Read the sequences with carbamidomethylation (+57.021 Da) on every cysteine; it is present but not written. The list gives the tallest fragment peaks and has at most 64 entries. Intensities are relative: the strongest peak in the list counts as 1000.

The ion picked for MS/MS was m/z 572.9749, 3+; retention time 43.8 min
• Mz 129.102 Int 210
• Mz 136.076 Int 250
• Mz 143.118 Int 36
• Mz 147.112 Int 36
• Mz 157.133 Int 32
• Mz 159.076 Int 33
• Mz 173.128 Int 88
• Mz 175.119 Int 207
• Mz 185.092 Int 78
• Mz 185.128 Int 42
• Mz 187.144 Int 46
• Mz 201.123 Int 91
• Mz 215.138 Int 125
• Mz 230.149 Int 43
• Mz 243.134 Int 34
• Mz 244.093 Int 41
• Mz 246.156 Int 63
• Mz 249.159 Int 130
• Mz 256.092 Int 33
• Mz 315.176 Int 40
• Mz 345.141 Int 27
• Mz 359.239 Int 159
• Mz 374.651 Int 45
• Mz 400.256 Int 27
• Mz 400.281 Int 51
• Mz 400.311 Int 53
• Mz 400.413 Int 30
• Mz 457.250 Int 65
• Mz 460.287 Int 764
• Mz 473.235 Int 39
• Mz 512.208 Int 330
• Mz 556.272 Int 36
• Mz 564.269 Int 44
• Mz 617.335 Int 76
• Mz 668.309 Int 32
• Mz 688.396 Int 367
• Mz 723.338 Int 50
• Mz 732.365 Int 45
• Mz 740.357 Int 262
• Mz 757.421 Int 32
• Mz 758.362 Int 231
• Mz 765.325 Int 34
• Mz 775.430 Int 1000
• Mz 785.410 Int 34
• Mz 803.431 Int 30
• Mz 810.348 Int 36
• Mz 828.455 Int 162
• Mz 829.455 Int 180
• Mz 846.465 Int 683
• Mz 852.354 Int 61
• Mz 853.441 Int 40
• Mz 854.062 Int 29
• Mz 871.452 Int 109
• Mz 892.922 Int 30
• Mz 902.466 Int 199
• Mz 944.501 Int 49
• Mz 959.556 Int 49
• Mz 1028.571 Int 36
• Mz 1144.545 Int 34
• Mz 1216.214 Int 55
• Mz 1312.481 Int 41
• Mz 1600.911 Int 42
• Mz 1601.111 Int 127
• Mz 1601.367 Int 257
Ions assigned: {"175.119": "y1 +R", "246.156": "y2 +A", "359.239": "y3 +I", "460.287": "y4 +T", "688.396": "y6 +DI", "775.430": "y7 +S", "846.465": "y8 +A", "959.556": "y9 +I", "230.149": "b2 +TK", "473.235": "b4 +DQ", "758.362": "b7 +TPS", "871.452": "b8 +I", "1144.545": "b11 +ASD", "757.421": "y7-H2O", "828.455": "y8-H2O", "1028.571": "y10-H2O", "556.272": "b5-H2O", "740.357": "b7-H2O", "853.441": "b8-H2O", "564.269": "b11-NH3++", "157.133": "IA-CO internal", "159.076": "AS internal", "173.128": "SI-CO internal", "185.092": "PS internal", "185.128": "IA internal", "187.144": "IT-CO internal", "201.123": "SI internal", "215.138": "IT internal", "244.093": "DQ internal", "345.141": "DQT internal"}
Leading candidate: TKDQTPSIASDITIAR
Confidence: 98%
Also possible: none
Modified residues: none | Calculated monoisotopic mass: 1715.9054 Da | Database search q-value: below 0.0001 | Stretches of unproven order: T1-K2, D3-Q4, T5-S7

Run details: The sample derives from Schistosoma mansoni. Conditions of this sample: material: esophageal fragment of adult worm; time: adult, 45 days after mouse infection. For digestion, trypsin was used. Instrument: Q Exactive HF.